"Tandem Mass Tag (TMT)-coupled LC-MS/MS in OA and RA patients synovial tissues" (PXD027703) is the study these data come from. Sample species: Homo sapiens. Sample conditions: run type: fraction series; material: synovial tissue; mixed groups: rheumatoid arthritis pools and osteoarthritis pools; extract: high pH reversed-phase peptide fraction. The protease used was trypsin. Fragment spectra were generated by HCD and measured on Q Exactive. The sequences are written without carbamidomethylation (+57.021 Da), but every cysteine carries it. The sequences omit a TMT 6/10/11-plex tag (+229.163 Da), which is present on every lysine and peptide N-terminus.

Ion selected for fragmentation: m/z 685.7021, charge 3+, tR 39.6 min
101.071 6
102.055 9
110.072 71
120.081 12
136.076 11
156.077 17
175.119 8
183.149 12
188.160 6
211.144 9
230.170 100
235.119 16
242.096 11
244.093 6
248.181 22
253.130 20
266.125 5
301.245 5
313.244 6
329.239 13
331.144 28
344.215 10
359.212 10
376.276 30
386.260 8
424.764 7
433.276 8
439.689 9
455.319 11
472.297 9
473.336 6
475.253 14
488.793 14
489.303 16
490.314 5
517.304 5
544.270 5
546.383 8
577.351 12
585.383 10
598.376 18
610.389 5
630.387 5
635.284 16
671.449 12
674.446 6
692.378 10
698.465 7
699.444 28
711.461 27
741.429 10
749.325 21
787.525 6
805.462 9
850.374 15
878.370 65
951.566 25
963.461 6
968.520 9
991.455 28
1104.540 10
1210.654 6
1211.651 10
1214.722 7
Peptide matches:
1. NMCNELLPIMKPH 99%
PTMs: only the fixed ones
Formula: C84[13C]8H153N21[15N]2O23S3
Calculated monoisotopic mass: 2054.0881 Da
Mass error: -1.8 ppm
Bond coverage: 11 of 12
Organism: Homo sapiens
Neutral mass: 2054.084 Da
Termini: one end was not made by the enzyme
Residues whose order the peaks leave open: P8-I9
Peak assignments:
102.055	imm. E
110.072	imm. H
156.077	y1+
230.170	tag ion
235.119	y2-H2O+
253.130	y2+
344.215	b1+
475.253	b2+
610.389	y3+
635.284	b3+
699.444	PIMK internal
741.429	y4+
749.325	b4+
850.374	a5+
878.370	b5+
951.566	y6+
963.461	a6+
991.455	b6+
1104.540	b7+